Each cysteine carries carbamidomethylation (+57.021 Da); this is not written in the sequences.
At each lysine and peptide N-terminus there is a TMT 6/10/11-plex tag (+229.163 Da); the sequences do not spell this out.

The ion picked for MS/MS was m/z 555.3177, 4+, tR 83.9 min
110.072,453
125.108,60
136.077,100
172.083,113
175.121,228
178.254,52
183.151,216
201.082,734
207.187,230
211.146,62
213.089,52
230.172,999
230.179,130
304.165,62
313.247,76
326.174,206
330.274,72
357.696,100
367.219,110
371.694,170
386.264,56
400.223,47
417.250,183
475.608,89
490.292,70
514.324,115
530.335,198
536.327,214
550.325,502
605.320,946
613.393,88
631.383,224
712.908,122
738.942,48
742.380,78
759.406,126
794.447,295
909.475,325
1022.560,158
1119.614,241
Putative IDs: {"PYDHKPLDYTLLER": "99%"}
Formula: C97[13C]8H162N22[15N]2O28; Calculated monoisotopic mass: 2217.2199 Da; Backbone bonds with an ion: 12 of 13; Protein match: Peptidase M42 family protein (Dhaf_2766, B8FX71); Location: 2-15; Organism: Desulfitobacterium hafniense; Residues the ladder does not order: P1-Y2
Peaks accounted for:
  110.072 imm(H)
  136.077 imm(Y)
  175.121 y1
  183.151 internal-PL-CO
  211.146 internal-PL
  230.172 cleaved tag
  304.165 y2
  326.174 internal-PLD
  367.219 b5+++
  371.694 b4++
  400.223 y3-NH3
  417.250 y3
  475.608 b8+++
  490.292 b2
  530.335 y4
  550.325 b5++
  605.320 b3
  631.383 y5
  712.908 b8++
  738.942 y10++
  742.380 b4
  794.447 y6
  909.475 y7
  1022.560 y8
  1119.614 y9

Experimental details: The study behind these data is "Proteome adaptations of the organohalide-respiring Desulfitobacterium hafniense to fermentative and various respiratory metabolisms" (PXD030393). Organism of origin: Desulfitobacterium hafniense DCB-2. The sample: strain: DCB-2; material: cells; extract: OFF-Gel peptide fraction; fraction: 05. The proteins underwent trypsin digestion. Instrument: Orbitrap Fusion Lumos; fragmentation: HCD.